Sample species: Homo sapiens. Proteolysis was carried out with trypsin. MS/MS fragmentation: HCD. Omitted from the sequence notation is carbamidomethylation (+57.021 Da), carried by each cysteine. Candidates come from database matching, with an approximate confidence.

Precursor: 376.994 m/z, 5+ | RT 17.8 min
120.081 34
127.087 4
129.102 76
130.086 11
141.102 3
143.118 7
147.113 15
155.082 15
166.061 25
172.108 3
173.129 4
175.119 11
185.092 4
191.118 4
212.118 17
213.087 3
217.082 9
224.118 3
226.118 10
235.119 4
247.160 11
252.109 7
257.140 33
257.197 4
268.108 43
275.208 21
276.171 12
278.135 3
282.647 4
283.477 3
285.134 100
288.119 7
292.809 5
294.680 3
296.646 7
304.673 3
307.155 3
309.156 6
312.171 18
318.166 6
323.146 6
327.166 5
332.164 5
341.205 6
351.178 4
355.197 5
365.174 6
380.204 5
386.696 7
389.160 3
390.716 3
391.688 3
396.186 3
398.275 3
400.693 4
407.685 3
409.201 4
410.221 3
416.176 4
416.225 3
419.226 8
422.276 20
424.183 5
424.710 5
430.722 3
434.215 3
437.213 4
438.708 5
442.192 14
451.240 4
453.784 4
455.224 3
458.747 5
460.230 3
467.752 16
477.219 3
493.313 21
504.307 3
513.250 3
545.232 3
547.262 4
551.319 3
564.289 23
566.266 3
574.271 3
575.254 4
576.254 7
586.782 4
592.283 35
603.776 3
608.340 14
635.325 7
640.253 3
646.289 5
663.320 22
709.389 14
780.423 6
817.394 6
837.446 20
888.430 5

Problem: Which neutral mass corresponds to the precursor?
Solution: Computed: 1879.934 Da. Method: (m/z − 1.00728) × 5.

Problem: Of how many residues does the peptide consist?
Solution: Peptide length = 17 residues.

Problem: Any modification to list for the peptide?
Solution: None to report.

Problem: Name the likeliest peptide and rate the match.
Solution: FHPDKNHAPGATDAFKK
Match confidence: confident

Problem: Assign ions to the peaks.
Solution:
120.08 → immonium F
127.09 → int. PG-CO
129.10 → y1-H2O
130.09 → y1-NH3
147.11 → y1
155.08 → int. PG
185.09 → int. PD-CO
213.09 → int. PD
217.08 → int. TD
226.12 → int. APG
235.12 → int. HP
247.16 → y4^2
252.11 → int. NH
257.14 → a2
257.20 → y2-H2O
275.21 → y2
276.17 → int. FK
285.13 → b2
288.12 → int. ATD
292.81 → b7^3
304.67 → y5^2
312.17 → y9^3
323.15 → int. NHA
327.17 → int. PGAT
355.20 → y6^2
380.20 → int. KNH
390.72 → y7^2
410.22 → y8-H2O^2
419.23 → y8^2
422.28 → y3
438.71 → b7^2
442.19 → int. PGATD
451.24 → int. KNHA
455.22 → int. PDKN
458.75 → y9-H2O^2
467.75 → y9^2
493.31 → y4
586.78 → b11^2
592.28 → int. PDKNH
608.34 → y5
663.32 → int. PDKNHA
709.39 → y6
780.42 → y7
837.45 → y8

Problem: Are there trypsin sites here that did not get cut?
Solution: Missed cleavage count: 2; located after K5 and K16.

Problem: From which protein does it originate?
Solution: DnaJ homolog subfamily B member 14 (DNAJB14, Q8TBM8), residues 135 to 151.

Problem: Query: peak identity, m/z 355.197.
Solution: m/z 355.197 is identified as y6^2, representing the last 6 residues (TDAFKK), charge 2+.